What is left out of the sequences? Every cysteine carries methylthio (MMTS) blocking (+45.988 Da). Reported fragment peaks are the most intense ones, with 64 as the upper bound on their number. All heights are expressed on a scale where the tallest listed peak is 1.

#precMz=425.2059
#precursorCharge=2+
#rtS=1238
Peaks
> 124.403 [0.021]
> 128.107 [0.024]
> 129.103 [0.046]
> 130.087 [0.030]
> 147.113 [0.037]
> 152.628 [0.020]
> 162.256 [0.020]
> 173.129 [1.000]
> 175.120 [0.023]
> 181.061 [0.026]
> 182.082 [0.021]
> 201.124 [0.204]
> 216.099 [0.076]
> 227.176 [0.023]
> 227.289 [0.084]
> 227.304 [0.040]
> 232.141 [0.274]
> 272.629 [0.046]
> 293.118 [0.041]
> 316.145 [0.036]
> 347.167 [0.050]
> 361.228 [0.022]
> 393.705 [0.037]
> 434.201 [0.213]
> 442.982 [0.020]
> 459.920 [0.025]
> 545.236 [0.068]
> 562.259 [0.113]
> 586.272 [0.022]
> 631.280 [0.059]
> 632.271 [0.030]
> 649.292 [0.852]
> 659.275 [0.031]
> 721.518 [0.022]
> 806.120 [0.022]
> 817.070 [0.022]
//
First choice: SLSQSDGR 99%
Modifications: none
Chemical formula: C32H56N12O15
Calculated monoisotopic mass: 848.3988 Da
Bonds covered: 6 of 7
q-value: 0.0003
Measured neutral mass: 848.397 Da
Fragment assignments: 173.129 (a2), 175.120 (y1), 201.124 (b2), 216.099 (internal-SQ), 232.141 (y2), 272.629 (y5-18^2+), 316.145 (y6-18^2+), 347.167 (y3), 434.201 (y4), 545.236 (y5-17), 562.259 (y5), 631.280 (y6-18), 632.271 (y6-17), 649.292 (y6)

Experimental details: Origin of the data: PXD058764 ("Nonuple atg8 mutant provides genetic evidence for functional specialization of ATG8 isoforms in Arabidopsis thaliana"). This sample is of Arabidopsis thaliana origin. Conditions of this sample: strain: Col-0; material: seedlings, 7-day-old; extract: streptavidin pull-down of biotinylated proteins, on-bead trypsin digest. Protease for the digest: trypsin. Spectra were acquired by HCD fragmentation; the instrument was Orbitrap Exploris 480.